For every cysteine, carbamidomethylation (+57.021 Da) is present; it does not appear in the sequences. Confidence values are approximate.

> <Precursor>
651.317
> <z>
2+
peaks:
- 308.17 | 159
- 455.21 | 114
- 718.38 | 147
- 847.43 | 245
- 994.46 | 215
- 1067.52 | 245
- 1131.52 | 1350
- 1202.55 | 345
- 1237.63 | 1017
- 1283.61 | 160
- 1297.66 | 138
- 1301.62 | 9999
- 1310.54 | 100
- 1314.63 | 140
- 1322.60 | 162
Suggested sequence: VAHM(ox)ESSLGQAR, probability 90%
Modified residues: oxidation on M4
Backbone bonds with an ion: 5 of 11
Source protein: Nestin (Nes, Q6P5H2)
Organism: Mus musculus
Stretches of unproven order: S6-R12
Peak identities: b3 308.17; b4 455.21; y7 718.38; y8 847.43; y9 994.46; y10-64 1067.52; y10 1131.52; y11 1202.55; parent 1301.62

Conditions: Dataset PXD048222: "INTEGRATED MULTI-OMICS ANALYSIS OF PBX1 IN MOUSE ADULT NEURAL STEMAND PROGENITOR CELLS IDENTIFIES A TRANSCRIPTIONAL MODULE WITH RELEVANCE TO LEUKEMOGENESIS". This sample is of Mus musculus origin. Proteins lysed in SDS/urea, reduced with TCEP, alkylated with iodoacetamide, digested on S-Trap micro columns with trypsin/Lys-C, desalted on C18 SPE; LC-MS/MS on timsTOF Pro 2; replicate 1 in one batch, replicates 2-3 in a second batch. Protease: trypsin. Acquired on timsTOF Pro 2. Peaks come from MaxQuant's processed lists, in which most multiply charged fragments are given as 1+.